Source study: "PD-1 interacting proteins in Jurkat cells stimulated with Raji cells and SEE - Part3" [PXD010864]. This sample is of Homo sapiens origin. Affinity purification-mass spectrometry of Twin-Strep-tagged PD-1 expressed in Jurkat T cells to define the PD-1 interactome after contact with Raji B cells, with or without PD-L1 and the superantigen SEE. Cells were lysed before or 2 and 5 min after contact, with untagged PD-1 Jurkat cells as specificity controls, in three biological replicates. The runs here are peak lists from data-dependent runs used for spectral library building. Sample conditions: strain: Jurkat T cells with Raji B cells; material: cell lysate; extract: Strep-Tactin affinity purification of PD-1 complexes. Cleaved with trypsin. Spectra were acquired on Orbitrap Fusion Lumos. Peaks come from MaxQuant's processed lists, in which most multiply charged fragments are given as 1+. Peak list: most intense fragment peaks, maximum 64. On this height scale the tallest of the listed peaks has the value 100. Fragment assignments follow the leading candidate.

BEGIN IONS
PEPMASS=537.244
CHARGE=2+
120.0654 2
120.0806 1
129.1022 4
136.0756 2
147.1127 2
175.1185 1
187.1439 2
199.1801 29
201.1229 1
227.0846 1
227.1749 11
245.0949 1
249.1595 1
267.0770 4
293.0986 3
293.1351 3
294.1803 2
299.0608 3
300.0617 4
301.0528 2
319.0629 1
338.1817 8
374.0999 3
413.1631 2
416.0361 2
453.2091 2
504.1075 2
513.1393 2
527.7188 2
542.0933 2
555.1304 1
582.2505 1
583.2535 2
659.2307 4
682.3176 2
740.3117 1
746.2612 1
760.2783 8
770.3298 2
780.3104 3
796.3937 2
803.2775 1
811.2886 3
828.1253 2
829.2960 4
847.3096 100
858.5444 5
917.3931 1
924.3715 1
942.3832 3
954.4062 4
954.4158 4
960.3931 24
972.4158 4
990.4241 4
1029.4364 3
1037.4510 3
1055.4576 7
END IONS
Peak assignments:
y1 120.0654
a2 199.1801
LS internal 201.1229
b2 227.1749
y6 659.2307
y7 760.2783
b7 770.3298
y8-H2O 829.2960
y8 847.3096
y9-H2O 942.3832
b9 954.4158
y9 960.3931
Candidate: ILSTMDSPST with a sodium ion in place of a proton (+21.982 Da) (unlocalised)
Reliability: 0.90
Protein match: Acetyl-CoA carboxylase 1 (ACACA, Q13085) | Protein's organism: Homo sapiens | Observed mass: 1072.473 Da